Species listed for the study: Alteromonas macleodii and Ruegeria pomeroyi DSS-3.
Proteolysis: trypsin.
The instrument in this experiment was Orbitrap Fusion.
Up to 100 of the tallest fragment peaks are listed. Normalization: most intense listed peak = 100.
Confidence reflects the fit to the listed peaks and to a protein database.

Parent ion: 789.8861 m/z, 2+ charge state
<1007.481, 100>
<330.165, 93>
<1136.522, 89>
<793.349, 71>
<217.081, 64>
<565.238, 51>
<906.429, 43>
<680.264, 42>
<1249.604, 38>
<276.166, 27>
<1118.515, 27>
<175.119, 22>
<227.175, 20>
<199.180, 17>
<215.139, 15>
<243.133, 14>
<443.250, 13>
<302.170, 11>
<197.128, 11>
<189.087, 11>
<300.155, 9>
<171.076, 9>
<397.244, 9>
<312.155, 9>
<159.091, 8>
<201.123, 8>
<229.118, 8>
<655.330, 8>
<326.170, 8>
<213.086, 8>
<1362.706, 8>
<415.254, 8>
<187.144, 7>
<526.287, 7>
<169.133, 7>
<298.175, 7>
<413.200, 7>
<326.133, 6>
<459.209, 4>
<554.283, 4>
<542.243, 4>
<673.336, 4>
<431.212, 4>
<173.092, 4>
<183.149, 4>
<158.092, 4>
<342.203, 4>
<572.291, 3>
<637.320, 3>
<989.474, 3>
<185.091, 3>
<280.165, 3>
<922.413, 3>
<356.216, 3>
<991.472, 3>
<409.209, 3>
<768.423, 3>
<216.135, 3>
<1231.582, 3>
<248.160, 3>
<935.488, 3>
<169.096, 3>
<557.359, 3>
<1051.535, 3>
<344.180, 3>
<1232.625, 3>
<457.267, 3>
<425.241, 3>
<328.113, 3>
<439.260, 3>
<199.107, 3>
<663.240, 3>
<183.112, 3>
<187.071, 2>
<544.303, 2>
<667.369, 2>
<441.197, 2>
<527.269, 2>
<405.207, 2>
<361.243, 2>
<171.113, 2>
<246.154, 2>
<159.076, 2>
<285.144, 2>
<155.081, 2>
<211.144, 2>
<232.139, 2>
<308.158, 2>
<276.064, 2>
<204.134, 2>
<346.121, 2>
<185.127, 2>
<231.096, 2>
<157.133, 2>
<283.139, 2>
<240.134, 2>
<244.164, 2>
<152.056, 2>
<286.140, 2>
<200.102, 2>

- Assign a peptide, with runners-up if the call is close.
  TDLLETLLDC(+57.02)ETR
Conf.: 99%

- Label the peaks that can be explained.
  175.119: y(1)
276.166: y(2)
405.207: y(3)
565.238: y(4)
680.264: y(5)
793.349: y(6)
906.429: y(7)
1007.481: y(8)
1136.522: y(9)
1249.604: y(10)
217.081: b(2)
330.165: b(3)
443.250: b(4)
572.291: b(5)
673.336: b(6)
158.092: y(1)-NH3
663.240: y(5)-NH3
989.474: y(8)-H2O
1118.515: y(9)-H2O
312.155: b(3)-H2O
425.241: b(4)-H2O
554.283: b(5)-H2O
655.330: b(6)-H2O
189.087: a(2)
302.170: a(3)
415.254: a(4)
187.144: int TL-CO
197.128: int TL-H2O
199.180: int LL-CO
201.123: int DL-CO
213.086: int ET-H2O
215.139: int TL
227.175: int LL
229.118: int DL
231.096: int ET
243.133: int LE
276.064: int DC(+57.02)
326.170: int LET-H2O
342.203: int DLL
344.180: int LET
356.216: int LLE
457.267: int LLET

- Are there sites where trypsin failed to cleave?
  No missed sites.